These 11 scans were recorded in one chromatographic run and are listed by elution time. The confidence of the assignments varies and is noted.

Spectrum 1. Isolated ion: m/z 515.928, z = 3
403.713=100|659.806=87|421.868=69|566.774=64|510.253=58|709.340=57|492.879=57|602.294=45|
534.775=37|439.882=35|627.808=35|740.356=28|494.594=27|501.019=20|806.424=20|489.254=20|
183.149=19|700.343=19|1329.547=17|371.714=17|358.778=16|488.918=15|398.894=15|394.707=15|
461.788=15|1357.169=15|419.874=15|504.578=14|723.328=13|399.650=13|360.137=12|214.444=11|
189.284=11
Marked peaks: 806.424 (y7); 403.713 (y7++); 566.774 (y10++ +PND); 602.294 (y11++ +A); 659.806 (y12++ +D); 709.340 (y13++ +V); 740.356 (b7); 371.714 (y7-CH4SO++); 394.707 (y7-H2O++); 534.775 (y10-CH4SO++); 627.808 (y12-CH4SO++); 723.328 (b7-NH3); 494.594 (parent-CH4SO+++); 510.253 (parent-NH3+++)
Best hit: KVDAPNDSRAPM[Oxidation]TK (confidence 0.90)
Chemical formula: C63H108N20O23S; Matched intensity: 60%; Species: Chaetomium thermophilum

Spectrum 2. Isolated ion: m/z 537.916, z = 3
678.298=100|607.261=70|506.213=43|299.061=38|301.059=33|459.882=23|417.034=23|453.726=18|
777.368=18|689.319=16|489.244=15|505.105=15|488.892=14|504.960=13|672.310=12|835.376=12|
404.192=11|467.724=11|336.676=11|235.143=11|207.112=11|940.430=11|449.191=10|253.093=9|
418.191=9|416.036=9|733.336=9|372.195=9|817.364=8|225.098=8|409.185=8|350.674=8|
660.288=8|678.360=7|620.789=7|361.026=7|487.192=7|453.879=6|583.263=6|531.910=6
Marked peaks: 449.191 (y3 +C[Carbamidomethyl]NR); 225.098 (y3++); 506.213 (y4 +G); 607.261 (y5 +T); 678.298 (y6 +A); 777.368 (y7 +V); 940.430 (y8 +Y); 620.789 (y11++ +DGK); 689.319 (y12++ +H); 459.882 (y12+++); 488.892 (y13+++ +S); 487.192 (b4); 672.310 (b6 +GK); 835.376 (b7 +Y); 418.191 (b7++); 467.724 (b8++ +V); 660.288 (y6-H2O); 817.364 (b7-H2O); 409.185 (b7-H2O++); 207.112 (a2); 531.910 (parent-H2O+++); 253.093 (int(HD))
Best hit: FSHDGKYVATGC[Carbamidomethyl]NR (confidence 0.99)
Chemical formula: C68H102N22O22S; Matched intensity: 63%; Species: Chaetomium thermophilum

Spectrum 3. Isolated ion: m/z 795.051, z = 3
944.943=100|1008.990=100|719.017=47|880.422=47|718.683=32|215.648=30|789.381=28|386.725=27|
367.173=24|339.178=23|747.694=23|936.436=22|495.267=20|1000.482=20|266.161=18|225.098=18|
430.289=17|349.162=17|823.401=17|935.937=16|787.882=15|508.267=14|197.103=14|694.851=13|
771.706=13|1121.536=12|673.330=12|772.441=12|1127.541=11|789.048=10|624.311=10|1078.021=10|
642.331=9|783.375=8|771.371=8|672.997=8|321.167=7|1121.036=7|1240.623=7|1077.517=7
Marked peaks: 430.289 (y3 +RVR); 215.648 (y3++); 772.441 (y6 +LND); 386.725 (y6++); 508.267 (y8++ +QD); 694.851 (y11++ +MLE); 787.882 (y13++ +GE); 823.401 (y14++ +A); 880.422 (y15++ +N); 944.943 (y16++ +E); 1008.990 (y17++ +K); 1077.517 (y18++ +H); 718.683 (y18+++); 1121.036 (y19++ +S); 747.694 (y19+++); 771.371 (y20+++ +A); 367.173 (b4); 495.267 (b5 +K); 624.311 (b6 +E); 642.331 (y5-NH3); 1127.541 (y9-NH3); 1240.623 (y10-NH3); 935.937 (y16-H2O++); 936.436 (y16-NH3++); 1000.482 (y17-NH3++); 349.162 (b4-H2O); 339.178 (a4); 789.048 (parent-H2O+++); 789.381 (parent-NH3+++); 197.103 (int(SH-CO)); 225.098 (int(SH)); 266.161 (int(HK)); 719.017 (y18+++ isotope); 771.706 (y20+++ isotope); 1078.021 (y18++ isotope); 1121.536 (y19++ isotope)
Best hit: AASHKENAGEMLEQDLNDRVR (confidence 0.99)
Chemical formula: C96H159N33O36S; Matched intensity: 96%; Species: Chaetomium thermophilum

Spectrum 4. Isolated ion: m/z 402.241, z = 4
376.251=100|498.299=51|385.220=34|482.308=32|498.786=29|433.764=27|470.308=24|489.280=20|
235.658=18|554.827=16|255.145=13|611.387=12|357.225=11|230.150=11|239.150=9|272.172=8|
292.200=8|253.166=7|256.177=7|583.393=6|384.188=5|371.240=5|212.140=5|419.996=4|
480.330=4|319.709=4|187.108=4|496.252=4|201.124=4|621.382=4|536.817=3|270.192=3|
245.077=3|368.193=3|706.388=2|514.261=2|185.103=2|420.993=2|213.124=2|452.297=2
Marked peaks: 272.172 (y2 +PR); 482.308 (y4 +PL); 319.709 (y5++ +R); 376.251 (y6++ +L); 433.764 (y7++ +D); 554.827 (y9++ +LE); 256.177 (b2 +VR); 385.220 (b3 +E); 498.299 (b4 +L); 611.387 (b5 +L); 255.145 (y2-NH3); 621.382 (y5-NH3); 489.280 (y8-H2O++); 239.150 (b2-NH3); 368.193 (b3-NH3); 357.225 (a3); 470.308 (a4); 583.393 (a5); 245.077 (int(ED)); 270.192 (int(LR)); 480.330 (int(LRPL)); 514.261 (int(EDLR))
Best hit: VRELLEDLRPLPR (confidence 0.99)
Chemical formula: C71H124N22O20; Matched intensity: 77%; Species: Chaetomium thermophilum

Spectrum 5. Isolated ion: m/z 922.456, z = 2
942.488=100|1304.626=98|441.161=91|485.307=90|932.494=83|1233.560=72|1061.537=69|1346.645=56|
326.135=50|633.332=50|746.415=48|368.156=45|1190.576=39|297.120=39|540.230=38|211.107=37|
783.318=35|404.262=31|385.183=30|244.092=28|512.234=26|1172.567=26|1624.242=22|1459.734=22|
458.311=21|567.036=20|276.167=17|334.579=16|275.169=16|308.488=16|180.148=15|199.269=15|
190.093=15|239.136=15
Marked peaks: 275.169 (y2 +QK); 485.307 (y4 +PL); 942.488 (y9); 1233.560 (y11 +C[Carbamidomethyl]M); 1346.645 (y12 +L); 1459.734 (y13 +L); 385.183 (b4); 297.120 (b3-NH3); 368.156 (b4-NH3)
Best hit: QANALLC[Carbamidomethyl]MPSGSEPLQK (confidence 0.90)
Chemical formula: C77H130N22O26S2; Matched intensity: 34%; Species: Chaetomium thermophilum

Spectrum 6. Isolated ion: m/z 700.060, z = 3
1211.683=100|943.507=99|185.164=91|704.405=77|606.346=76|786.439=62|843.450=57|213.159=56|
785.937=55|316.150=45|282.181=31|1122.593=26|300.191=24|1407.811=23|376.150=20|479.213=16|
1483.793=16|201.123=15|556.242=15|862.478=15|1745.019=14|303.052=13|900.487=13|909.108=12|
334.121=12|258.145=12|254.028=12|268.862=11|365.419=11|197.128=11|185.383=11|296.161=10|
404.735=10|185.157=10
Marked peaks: 1211.683 (y11); 606.346 (y11++); 1407.811 (y13 +PV); 704.405 (y13++); 785.937 (y14++ +Y); 843.450 (y15++ +D); 943.507 (y17++ +SI); 213.159 (b2 +VL); 300.191 (b3 +S); 258.145 (y2-NH3); 282.181 (b3-H2O); 185.164 (a2); 197.128 (int(PV)); 201.123 (int(LS)); 316.150 (int(SID)); 376.150 (int(DYP)); 479.213 (int(SIDY)); 786.439 (y14++ isotope)
Best hit: VLSIDYPVPSAIRNAVQQK (confidence 0.90)
Chemical formula: C94H156N26O28; Matched intensity: 81%; Species: Chaetomium thermophilum

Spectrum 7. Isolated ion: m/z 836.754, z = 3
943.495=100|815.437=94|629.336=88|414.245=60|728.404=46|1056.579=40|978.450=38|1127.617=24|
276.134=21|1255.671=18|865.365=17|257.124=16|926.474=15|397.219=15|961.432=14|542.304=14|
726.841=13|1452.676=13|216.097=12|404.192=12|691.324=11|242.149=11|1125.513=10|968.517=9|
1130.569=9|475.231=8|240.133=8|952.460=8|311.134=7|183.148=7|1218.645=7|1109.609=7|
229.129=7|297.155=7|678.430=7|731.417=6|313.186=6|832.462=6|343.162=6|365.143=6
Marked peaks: 414.245 (y4); 542.304 (y5 +Q); 629.336 (y6 +S); 728.404 (y7 +V); 815.437 (y8 +S); 943.495 (y9 +Q); 1056.579 (y10 +L); 1127.617 (y11 +A); 1255.671 (y12 +Q); 343.162 (b4); 865.365 (b9); 978.450 (b10 +L); 1125.513 (b11 +F); 1452.676 (b14 +QQA); 229.129 (y2-NH3); 397.219 (y4-NH3); 926.474 (y9-NH3); 1109.609 (y11-H2O); 961.432 (b10-NH3); 216.097 (int(QS)); 240.133 (int(PAA)); 242.149 (int(LQ)); 257.124 (int(QQ)); 276.134 (int(FQ)); 297.155 (int(QPA)); 313.186 (int(QAL)); 365.143 (int(SNY)); 404.192 (int(FQQ)); 475.231 (int(FQQA))
Best hit: VAGDSASNYLFQQALQSVSQPAAR (confidence 0.99)
Chemical formula: C108H170N32O37; Matched intensity: 89%; Species: Chaetomium thermophilum

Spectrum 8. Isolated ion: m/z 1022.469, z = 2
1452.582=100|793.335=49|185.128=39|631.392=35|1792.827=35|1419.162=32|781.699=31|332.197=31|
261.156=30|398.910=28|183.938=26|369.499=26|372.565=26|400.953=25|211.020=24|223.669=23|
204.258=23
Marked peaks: 793.335 (y7); 1452.582 (y13); 185.128 (b2 +IA); 332.197 (int(ALF))
Best hit: IALFFPENFGDGDEDTTR (confidence 0.60)

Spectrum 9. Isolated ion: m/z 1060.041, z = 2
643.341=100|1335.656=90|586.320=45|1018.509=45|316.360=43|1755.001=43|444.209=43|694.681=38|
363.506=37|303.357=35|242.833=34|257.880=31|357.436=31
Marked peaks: 586.320 (y6); 643.341 (y7 +G); 1018.509 (y10 +FEV); 1335.656 (y13 +VSM)
Best hit: LATGGLDGVVSMFEVGPDLGGK (confidence 0.60)

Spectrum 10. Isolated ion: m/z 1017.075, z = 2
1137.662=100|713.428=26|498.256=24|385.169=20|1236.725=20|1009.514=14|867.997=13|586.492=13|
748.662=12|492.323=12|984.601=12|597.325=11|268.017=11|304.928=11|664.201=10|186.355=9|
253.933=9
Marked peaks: 713.428 (y7); 1137.662 (y11); 1236.725 (y12 +V); 385.169 (int(PGTE)); 498.256 (int(PGTEI)); 597.325 (int(PGTEIV))
Best hit: LWPGTEIVPVLDGASILPR (confidence 0.60)

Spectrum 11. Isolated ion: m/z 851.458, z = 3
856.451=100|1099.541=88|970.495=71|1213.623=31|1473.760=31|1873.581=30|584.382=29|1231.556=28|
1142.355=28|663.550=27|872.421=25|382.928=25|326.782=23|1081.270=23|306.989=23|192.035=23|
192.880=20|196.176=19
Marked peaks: 856.451 (y7); 970.495 (y8 +N); 1099.541 (y9 +E); 584.382 (int(PILFL))
Best hit: AVDADAITPILFLLENPDLEVQR (confidence 0.60)

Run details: Sample source (organism): Thermochaetoides thermophila. Mitochondrial complex I was purified from the thermophilic fungus Chaetomium thermophilum for a cryo-EM structure study. A single proteomic run checks the protein composition of the purified complex. Proteolysis: trypsin. Recorded with HCD fragmentation (instrument: Orbitrap Fusion Lumos).